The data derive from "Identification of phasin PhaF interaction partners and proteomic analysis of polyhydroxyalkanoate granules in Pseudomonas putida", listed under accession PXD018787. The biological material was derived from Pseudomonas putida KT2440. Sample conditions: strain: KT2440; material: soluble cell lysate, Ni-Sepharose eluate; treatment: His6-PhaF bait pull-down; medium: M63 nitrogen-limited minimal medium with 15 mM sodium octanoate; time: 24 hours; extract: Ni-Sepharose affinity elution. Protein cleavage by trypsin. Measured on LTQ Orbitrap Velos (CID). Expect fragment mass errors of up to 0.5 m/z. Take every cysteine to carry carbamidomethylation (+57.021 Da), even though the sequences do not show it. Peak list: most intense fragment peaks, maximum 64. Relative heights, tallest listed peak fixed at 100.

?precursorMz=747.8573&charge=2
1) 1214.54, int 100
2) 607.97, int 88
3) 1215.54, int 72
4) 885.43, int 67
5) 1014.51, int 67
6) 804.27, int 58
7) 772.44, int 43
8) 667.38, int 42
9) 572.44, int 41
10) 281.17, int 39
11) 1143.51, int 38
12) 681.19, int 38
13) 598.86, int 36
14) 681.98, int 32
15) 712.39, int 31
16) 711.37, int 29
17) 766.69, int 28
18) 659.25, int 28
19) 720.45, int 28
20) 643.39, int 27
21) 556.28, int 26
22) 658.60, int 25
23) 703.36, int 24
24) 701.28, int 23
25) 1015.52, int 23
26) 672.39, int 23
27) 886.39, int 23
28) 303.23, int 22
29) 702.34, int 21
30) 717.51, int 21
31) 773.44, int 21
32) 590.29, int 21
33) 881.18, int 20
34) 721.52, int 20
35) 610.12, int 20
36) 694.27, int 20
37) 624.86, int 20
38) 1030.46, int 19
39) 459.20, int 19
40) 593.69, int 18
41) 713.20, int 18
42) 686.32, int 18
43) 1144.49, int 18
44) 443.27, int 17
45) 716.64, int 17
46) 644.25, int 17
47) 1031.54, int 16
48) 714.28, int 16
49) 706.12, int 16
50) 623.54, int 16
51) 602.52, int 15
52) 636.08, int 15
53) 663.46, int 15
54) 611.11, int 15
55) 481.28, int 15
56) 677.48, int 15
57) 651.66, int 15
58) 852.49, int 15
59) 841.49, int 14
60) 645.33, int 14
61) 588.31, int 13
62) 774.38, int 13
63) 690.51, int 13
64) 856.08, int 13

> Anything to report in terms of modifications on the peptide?
No modification to report.

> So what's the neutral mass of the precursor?
1493.700 Da, calculated as (m/z − 1.00728) × 2.

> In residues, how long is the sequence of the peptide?
13 residues.

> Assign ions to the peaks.
- y2 +FD, 281.17
- y4 +EA, 481.28
- y5 +E, 610.12
- y12(2+), 712.39
- b5, 556.28
- b6 +S, 643.39
- b7 +E, 772.44
- b8 +L, 885.43
- b9 +E, 1014.51
- b10 +E, 1143.51
- b10(2+), 572.44
- b11 +A, 1214.54
- b11(2+), 607.97
- b7 iso1, 773.44
- b8 iso1, 886.39
- b9 iso1, 1015.52
- b10 iso1, 1144.49
- b11 iso1, 1215.54

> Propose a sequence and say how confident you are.
ALGKWSELEEAFD
Match probability: 0.99

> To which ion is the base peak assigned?
The signal at m/z 1214.54 is annotated b11: the first 11 residues (ALGKWSELEEA), charge 1+.

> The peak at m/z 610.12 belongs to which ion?
At m/z 610.12: y5, corresponding to the last 5 residues (EEAFD), charge 1+.